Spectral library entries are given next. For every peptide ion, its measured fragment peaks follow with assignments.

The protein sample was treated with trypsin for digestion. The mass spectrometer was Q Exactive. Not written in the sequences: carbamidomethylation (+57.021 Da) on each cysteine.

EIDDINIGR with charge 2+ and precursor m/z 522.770
84.05 <7> imm E-H2O
84.08 <7>
86.10 <100> imm L/I
88.04 <5> imm D
101.07 <5>
102.06 <7> a1
103.02 <3>
110.07 <6>
120.08 <10>
129.07 <7>
129.10 <10>
130.09 <3>
136.08 <10>
147.11 <6>
157.13 <18>
159.09 <3>
171.15 <62>
175.12 <9> y1
185.06 <3>
185.13 <6>
185.16 <7>
186.12 <3>
197.13 <34>
199.14 <54>
199.18 <15>
200.14 <3> int(IN-CO)
201.12 <5>
204.13 <12>
213.16 <4>
215.14 <49> a2
225.12 <13> b2-H2O
227.18 <5>
228.13 <4> int(IN)
231.06 <7> int(DD)
232.14 <21> y2
243.13 <4> b2
267.21 <3>
291.17 <4>
299.10 <3>
303.20 <3>
312.23 <11>
340.15 <6> b3-H2O
344.14 <3> int(IDD)
345.22 <10> y3
360.22 <3>
388.18 <3>
406.19 <3>
409.17 <5>
416.18 <3>
427.18 <3>
442.24 <6> y4-NH3
447.26 <11>
455.18 <9> b4-H2O
459.27 <38> y4
519.28 <3>
529.26 <3>
572.35 <21> y5
618.35 <3>
619.30 <26>
687.38 <14> y6
732.39 <15>
802.41 <32> y7
844.40 <3>
845.47 <18>
Match confidence: 99%

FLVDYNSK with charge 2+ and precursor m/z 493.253
70.07 <7>
72.08 <14> imm V
72.79 <2>
74.06 <1>
80.66 <1>
84.05 <4>
84.08 <7> imm K-NH3
86.10 <51> imm L/I
87.06 <2> imm N
89.87 <1>
89.87 <1>
92.02 <1>
100.75 <1>
101.07 <1>
104.05 <1>
110.07 <12>
113.74 <1>
113.74 <2>
114.06 <1>
120.08 <100> imm F
129.10 <11> y1-H2O
129.41 <2>
130.09 <3> y1-NH3
136.08 <13> imm Y
147.11 <2> y1
148.56 <2>
154.08 <1>
169.13 <2>
175.12 <5>
176.02 <1>
185.16 <2> int(LV-CO)
187.11 <1> int(VD-CO)
197.62 <1>
199.11 <1>
203.87 <2>
203.88 <12>
203.88 <6>
203.89 <6>
203.89 <4>
203.90 <2>
203.90 <1>
213.16 <2> int(LV)
215.10 <1> int(VD)
216.13 <1> y2-H2O
226.94 <1>
233.17 <45> a2
234.14 <6> y2
244.17 <2>
251.10 <2> int(DY-CO)
261.16 <15> b2
278.11 <2> int(YN)
279.10 <1> int(DY)
331.16 <2> y3-NH3
338.15 <1>
348.19 <7> y3
393.14 <2> int(DYN)
459.21 <1>
500.36 <1>
511.25 <13> y4
626.28 <11> y5
647.42 <5>
669.83 <1>
725.35 <20> y6
838.43 <1> y7
Match confidence: 99%

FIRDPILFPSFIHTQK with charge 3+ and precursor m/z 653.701
136.08 <30>
143.12 <4>
147.11 <19> y1
157.10 <19> int(PS-CO)
159.09 <18>
167.08 <5> int(PS-H2O)
172.29 <5>
173.09 <4>
173.13 <5>
175.12 <6>
183.15 <7>
185.09 <21> int(PS)
199.18 <6>
201.12 <10>
217.13 <5>
229.12 <4>
230.11 <4> int(TQ)
233.16 <18> a2
239.11 <7> int(HT)
243.13 <4>
251.15 <5> int(IH)
261.16 <5> b2
275.17 <4> y2
314.15 <13> int(FPS-H2O)
332.16 <15> int(FPS)
352.20 <4> int(IHT)
357.72 <7>
376.22 <21> y3
442.09 <12>
445.25 <4> int(LFPS)
479.26 <6> y8²⁺
485.25 <4> int(SFIH)
495.27 <15> y4-H2O
513.28 <31> y4
532.22 <5>
532.29 <27> b4
554.31 <5>
564.37 <4>
567.36 <5>
582.30 <21> int(PSFIH)
586.30 <6>
601.37 <24>
626.36 <15> y5
629.34 <20> b5
665.34 <8>
714.43 <23> a6
732.76 <6>
741.44 <6>
742.42 <80> b6
773.43 <8> y6
811.41 <6>
827.51 <33> a7
842.45 <4> y7-H2O
855.51 <100> b7
858.35 <6>
860.46 <26> y7
889.50 <8>
939.50 <18> y8-H2O
957.52 <91> y8
974.58 <40> a8
1002.58 <50> b8
1104.58 <4> y9
1413.14 <4>
1587.15 <4>
Match confidence: 99%

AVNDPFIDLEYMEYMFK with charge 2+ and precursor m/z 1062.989
147.11 <13> y1
148.57 <21>
171.11 <93> b2
172.30 <15>
172.30 <18>
176.63 <15>
183.15 <18>
217.13 <56>
230.08 <53>
245.13 <100>
285.16 <28> b3
294.18 <57> y2
304.33 <48>
314.53 <12>
316.35 <13>
358.16 <14> int(DLE)
400.18 <16> b4
424.15 <15> int(EYM)
425.22 <20> y3
473.24 <58> int(DPFI)
732.08 <16>
1140.48 <17> y8
1368.58 <46> y10
1440.73 <19>
1481.67 <16> y11
1582.60 <14>
1588.12 <16>
1678.01 <16>
1725.79 <26> y13
1828.82 <15>
2065.93 <14>
2139.81 <14>
Match confidence: 99%